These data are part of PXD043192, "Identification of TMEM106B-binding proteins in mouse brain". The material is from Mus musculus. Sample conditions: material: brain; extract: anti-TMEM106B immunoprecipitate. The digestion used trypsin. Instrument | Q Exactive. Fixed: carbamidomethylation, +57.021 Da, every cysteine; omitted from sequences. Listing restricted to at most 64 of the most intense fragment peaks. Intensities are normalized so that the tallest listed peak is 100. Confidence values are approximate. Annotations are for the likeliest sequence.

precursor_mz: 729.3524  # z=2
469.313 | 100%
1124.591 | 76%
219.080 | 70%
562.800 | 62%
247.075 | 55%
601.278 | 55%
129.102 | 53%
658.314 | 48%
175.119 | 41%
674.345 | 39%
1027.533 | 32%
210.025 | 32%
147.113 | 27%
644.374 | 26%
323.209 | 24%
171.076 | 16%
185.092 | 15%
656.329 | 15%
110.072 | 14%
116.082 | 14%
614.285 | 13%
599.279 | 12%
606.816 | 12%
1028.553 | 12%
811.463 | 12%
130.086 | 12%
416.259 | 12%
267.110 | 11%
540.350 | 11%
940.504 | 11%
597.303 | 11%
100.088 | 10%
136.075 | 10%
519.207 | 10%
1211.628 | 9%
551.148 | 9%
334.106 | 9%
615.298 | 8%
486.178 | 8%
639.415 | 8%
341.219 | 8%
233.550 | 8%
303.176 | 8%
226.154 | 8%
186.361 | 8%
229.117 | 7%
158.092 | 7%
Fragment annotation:
m/z 147.11: y1
m/z 469.31: y4
m/z 540.35: y5
m/z 639.42: y6
m/z 811.46: y8
m/z 940.50: y9
m/z 1027.53: y10
m/z 1124.59: y11
m/z 562.80: y11^2+
m/z 1211.63: y12
m/z 247.08: b2
m/z 334.11: b3
m/z 129.10: y1-18
m/z 130.09: y1-17
m/z 597.30: y12-18^2+
m/z 219.08: a2
m/z 185.09: int SP
m/z 226.15: int PK
m/z 323.21: int PPK
Leading candidate: DMSPSEGDVAPPKK
Probability: 0.99
Mods: none; Calculated monoisotopic mass: 1456.6868 Da; Precursor error: +2.4 ppm; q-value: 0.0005; Organism: Mus musculus; Neutral mass: 1456.690 Da; Order not shown by the fragments: D1-M2, G7-D8, P11-K13